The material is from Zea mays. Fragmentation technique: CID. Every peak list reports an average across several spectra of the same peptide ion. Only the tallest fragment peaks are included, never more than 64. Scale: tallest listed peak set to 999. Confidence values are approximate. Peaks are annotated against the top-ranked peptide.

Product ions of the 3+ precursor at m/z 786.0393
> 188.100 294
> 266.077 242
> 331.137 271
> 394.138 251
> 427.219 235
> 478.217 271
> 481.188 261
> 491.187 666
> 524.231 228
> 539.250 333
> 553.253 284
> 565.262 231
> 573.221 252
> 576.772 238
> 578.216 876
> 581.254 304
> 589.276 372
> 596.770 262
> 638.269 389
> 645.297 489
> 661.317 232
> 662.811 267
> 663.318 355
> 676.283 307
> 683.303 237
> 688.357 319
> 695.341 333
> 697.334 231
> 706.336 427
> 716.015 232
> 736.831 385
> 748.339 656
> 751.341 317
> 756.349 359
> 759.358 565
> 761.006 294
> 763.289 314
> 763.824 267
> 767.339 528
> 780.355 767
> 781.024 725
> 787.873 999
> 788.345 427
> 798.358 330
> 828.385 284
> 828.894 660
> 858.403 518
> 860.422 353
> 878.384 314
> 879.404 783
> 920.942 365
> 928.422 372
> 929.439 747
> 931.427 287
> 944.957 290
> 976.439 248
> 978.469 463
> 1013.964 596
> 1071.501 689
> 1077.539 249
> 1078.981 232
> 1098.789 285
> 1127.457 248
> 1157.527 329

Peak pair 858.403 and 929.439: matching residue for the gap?
The gap is 71.036, which matches alanine (A), residue mass 71.037.

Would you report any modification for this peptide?
No modifications to list.

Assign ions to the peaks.
m/z 695.341: y5
m/z 858.403: y6 +Y
m/z 929.439: y7 +A
m/z 589.276: y9 2+ +TF
m/z 662.811: y10 2+ +F
m/z 706.336: y11 2+ +S
m/z 828.385: y13 2+ +PF
m/z 920.942: y15 2+ +GK
m/z 978.469: y16 2+ +D
m/z 1013.964: y17 2+ +A
m/z 573.221: b6
m/z 798.358: b8 +KP
m/z 697.334: y11-H2O 2+
m/z 683.303: b7-H2O
m/z 928.422: b9-NH3
m/z 581.254: b11-H2O 2+
m/z 188.100: a2
m/z 780.355: parent-NH3 3+
m/z 663.318: y10 2+ isotope

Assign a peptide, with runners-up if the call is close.
NTNADGKPFSFTFAYHTYFK
Match confidence: secure, 99%

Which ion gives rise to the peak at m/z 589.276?
What appears at m/z 589.276 is y9 2+, namely the last 9 residues (TFAYHTYFK), charge 2+.

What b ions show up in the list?
b6 and b8.

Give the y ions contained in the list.
y5, y6, y7, y9, y10, y11, y13, y15, y16 and y17.